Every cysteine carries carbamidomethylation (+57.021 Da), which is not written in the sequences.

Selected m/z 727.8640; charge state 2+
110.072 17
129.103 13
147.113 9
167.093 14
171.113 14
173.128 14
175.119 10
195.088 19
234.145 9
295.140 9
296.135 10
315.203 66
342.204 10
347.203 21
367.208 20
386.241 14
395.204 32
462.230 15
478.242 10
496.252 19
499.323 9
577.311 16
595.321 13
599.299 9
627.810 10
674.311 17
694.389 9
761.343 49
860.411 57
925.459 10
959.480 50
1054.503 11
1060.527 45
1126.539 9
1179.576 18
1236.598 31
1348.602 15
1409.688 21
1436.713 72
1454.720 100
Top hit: TVGHTVVSPDDTAR
How sure: 99%
Mods: none | Elemental formula: C60H99N19O23 | Theoretical neutral mass: 1453.7161 Da | Precursor error: -1.8 ppm | Share of listed intensity explained: 68% | Bond coverage: 10 of 13 | Measured neutral mass: 1453.713 Da | Order not shown by the fragments: T1-V2, P9-D10, T12-A13
Matched peaks:
- imm. H, 110.072
- int GH-28, 167.093
- a2, 173.128
- y1, 175.119
- int GH, 195.088
- int GHT, 296.135
- y3, 347.203
- a4, 367.208
- b4, 395.204
- y4, 462.230
- b5-18, 478.242
- b5, 496.252
- b6-18, 577.311
- b6, 595.321
- y11^2, 599.299
- y12^2, 627.810
- y6, 674.311
- b7, 694.389
- y7, 761.343
- y8, 860.411
- y9, 959.480
- y10, 1060.527
- y11-18, 1179.576
- y12-18, 1236.598
- parent, 1454.720

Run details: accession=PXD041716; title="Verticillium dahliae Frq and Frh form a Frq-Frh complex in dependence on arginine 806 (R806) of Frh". The sample was obtained from Verticillium dahliae JR2. Proteins were digested with trypsin. Instrument | Q Exactive HF. The software merged each recognised isotope cluster into one peak at charge 1.